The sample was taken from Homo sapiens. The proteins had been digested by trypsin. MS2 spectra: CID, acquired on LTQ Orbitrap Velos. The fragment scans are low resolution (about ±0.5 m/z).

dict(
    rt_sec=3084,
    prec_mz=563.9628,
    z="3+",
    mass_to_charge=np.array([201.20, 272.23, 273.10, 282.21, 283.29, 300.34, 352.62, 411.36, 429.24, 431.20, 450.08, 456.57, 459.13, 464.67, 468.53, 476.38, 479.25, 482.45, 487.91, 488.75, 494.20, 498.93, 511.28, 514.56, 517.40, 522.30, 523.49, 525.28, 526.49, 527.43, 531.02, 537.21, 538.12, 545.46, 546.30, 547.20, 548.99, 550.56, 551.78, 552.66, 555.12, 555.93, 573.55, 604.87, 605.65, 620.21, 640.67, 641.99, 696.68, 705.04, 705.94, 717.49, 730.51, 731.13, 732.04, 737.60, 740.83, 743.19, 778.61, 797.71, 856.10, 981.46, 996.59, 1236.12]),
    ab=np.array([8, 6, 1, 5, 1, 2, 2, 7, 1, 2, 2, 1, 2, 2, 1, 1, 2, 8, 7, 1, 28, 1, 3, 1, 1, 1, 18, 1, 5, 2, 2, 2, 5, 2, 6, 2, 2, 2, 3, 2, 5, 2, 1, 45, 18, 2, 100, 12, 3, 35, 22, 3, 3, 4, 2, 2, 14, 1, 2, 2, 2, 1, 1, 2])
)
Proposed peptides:
- (pyro)-QVAEAYEVLSDAKKR [firm]
Modified residues: cyclisation to pyroglutamate on the N-terminus
Elemental formula: C74H120N20O25
Calculated monoisotopic mass: 1688.8733 Da
Mass error: -4.0 ppm
Matched intensity: 59%
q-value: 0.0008
Measured neutral mass: 1688.867 Da
Residues the ladder does not order: Q1-V2, E7-R15
Peak labels:
640.67,y11^2+
604.87,y10^2+
705.04,y12^2+
494.20,b9^2+ or y13^3+
523.49,y9^2+
740.83,y13^2+
482.45,b5
411.36,b4
282.21,b3